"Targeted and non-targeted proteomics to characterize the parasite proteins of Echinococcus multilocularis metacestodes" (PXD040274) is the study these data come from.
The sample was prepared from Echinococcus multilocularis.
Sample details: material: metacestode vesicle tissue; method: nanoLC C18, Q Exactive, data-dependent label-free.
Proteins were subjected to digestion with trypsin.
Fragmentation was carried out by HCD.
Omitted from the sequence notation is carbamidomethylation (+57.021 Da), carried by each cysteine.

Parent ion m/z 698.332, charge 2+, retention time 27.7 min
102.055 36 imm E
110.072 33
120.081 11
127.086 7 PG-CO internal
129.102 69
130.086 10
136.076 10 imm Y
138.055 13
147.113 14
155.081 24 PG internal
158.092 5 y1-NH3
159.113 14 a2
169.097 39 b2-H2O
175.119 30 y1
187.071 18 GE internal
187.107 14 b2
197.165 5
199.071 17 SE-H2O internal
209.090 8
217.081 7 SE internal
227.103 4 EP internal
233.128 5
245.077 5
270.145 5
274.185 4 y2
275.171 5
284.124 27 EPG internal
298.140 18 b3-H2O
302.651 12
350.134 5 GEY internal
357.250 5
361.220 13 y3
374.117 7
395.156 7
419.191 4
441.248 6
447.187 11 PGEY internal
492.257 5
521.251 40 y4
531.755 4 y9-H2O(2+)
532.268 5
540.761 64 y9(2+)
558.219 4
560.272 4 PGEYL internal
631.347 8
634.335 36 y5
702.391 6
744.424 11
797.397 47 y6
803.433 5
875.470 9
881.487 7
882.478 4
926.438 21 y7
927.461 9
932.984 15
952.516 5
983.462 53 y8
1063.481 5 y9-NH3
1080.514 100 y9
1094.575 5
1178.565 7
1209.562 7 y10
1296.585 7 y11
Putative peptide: VSEPGEYLCSVR [0.99]
Molecular formula: C59H94N16O21S
Theoretical neutral mass: 1394.6500 Da
Share of listed intensity explained: 68%
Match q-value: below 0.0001
Source protein: Filamin (EmuJ_000716400, A0A068YBP2)
Location: 2226-2237
Organism: Echinococcus multilocularis
Neutral mass: 1394.649 Da